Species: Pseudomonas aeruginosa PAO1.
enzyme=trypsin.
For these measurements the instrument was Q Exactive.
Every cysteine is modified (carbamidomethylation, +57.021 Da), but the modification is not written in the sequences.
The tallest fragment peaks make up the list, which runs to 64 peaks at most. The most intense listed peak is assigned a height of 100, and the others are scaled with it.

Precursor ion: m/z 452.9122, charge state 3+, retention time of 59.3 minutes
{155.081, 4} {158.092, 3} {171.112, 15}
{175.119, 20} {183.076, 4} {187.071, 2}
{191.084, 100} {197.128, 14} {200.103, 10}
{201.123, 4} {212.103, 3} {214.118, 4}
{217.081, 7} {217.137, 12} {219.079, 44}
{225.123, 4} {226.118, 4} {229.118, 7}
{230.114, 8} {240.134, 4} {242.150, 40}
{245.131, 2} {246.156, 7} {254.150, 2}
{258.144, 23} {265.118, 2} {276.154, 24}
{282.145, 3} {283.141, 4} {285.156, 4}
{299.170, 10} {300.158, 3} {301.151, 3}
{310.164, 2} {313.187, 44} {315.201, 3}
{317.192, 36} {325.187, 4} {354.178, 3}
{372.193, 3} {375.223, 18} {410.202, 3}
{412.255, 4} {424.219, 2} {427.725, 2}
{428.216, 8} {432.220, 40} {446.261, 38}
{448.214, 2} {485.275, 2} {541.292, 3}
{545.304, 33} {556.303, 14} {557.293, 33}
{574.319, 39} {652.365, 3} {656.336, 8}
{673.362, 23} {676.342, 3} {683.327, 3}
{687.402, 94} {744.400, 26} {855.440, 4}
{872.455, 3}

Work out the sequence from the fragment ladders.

The precursor m/z of 452.9122 at charge 3+ translates to a neutral mass of 1355.715 Da.

Series: y; read from: C-terminus; start: water plus a proton (19.018):
y1 175.119: +156.101 = R
y2 246.156: +71.037 = A
y3 317.192: +71.036 = A
y4 432.220: +115.028 = D
y5 545.304: +113.084 = L/I
y6 673.362: +128.058 = Q
y7 744.400: +71.038 = A
y8 872.455: +128.055 = Q
Final y -> MH+: 484.27 = a gap that this step does not resolve

b ions, from the N-terminus, starting at a proton (1.007):
b 242.150: +241.143 = a gap that could be L/I + Q
b 313.187: +71.037 = A
b 485.275: +172.088 = a gap that could be A + T

That gives <241.143>A<172.088>QAQLDAAR; these steps do not settle the rest. Mass does not tell L from I, so L stands for either.

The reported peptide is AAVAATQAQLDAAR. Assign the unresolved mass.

241.143 Da is AAV, whose residues add up to 241.143.
172.088 Da is AT, whose residues add up to 172.085.
Whole peptide: calculated 1355.716 Da, measured 1355.715.

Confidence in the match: very high, 99%
Matched peaks:
- b4, 313.187
- y4, 432.220
- b3, 242.150
- y3, 317.192
- y5, 545.304
- y7, 744.400
- y6, 673.362
- y1, 175.119
- y6-17, 656.336
- y8-17^2+, 428.216
- y2, 246.156
- internal ATQ-18, 283.141
- y8, 872.455
- internal LDA, 300.158
- y1-17, 158.092
- internal ATQ, 301.151
- y8-18^2+, 427.725
- b6, 485.275
Probable second peptide in the scan: SMIQAVEK (2+, m/z 453.24): b2 219.079, y2 276.154, y3 375.223, y4 446.261, y5 574.319, y6 687.402